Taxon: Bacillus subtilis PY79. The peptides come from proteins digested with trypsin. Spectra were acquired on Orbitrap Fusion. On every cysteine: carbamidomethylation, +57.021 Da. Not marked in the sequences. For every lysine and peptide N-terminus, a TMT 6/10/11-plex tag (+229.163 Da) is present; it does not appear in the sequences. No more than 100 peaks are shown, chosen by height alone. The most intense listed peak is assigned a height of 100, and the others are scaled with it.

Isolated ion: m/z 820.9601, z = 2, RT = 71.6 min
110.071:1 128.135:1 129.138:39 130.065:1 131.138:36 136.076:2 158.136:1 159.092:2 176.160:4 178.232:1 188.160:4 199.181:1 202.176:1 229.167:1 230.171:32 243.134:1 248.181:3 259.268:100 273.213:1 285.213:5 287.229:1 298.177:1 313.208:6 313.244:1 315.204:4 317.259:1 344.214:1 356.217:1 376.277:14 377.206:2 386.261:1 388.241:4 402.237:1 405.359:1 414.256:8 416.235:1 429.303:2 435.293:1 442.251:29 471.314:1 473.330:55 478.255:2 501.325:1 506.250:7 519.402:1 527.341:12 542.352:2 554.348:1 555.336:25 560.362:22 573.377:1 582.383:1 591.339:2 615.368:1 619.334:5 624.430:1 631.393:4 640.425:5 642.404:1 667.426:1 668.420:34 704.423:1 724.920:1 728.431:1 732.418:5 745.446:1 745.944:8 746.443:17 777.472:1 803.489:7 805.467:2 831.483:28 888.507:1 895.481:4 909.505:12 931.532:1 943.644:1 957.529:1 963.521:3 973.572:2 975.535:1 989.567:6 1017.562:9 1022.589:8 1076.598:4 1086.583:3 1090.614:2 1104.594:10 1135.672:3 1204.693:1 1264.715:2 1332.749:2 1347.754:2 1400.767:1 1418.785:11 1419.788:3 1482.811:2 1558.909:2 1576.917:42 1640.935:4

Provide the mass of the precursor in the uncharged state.
Mass (neutral) 1639.906 Da, computed as (m/z − 1.00728) × 2.

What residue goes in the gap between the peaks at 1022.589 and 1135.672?
A difference of 113.083 is observed; it matches leucine or isoleucine (L/I), residue mass 113.084.

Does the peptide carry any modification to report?
Yes, the peptide bears oxidation on M1.

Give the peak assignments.
y1 +K 376.277; y2 +P 473.330; y3 +S 560.362; y4 +W 746.443; y5 +Y 909.505; y6 +L 1022.589; y7 +I 1135.672; y8 +E 1264.715; b1 +M[Oxidation] 377.206; b2 +E 506.250; b3 +I 619.334; b4 +L 732.418; b5 +Y 895.481; y3-H2O 542.352; y4-H2O 728.431; b2-CH4SO 442.251; b3-CH4SO 555.336; b4-CH4SO 668.420; b5-CH4SO 831.483; b6-CH4SO 1017.562; b7-CH4SO 1104.594; a2 478.255; a3 591.339; a4 704.423; int. EIL 356.217; Y immonium 136.076; W immonium 159.092; cleaved tag 230.171; reporter 128.135; reporter 129.138; reporter 131.138

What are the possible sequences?
M[Oxidation]EILYWSPK 0.99

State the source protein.
Putative acetyltransferase YjbC (yjbC, O31601), residues 130 to 138.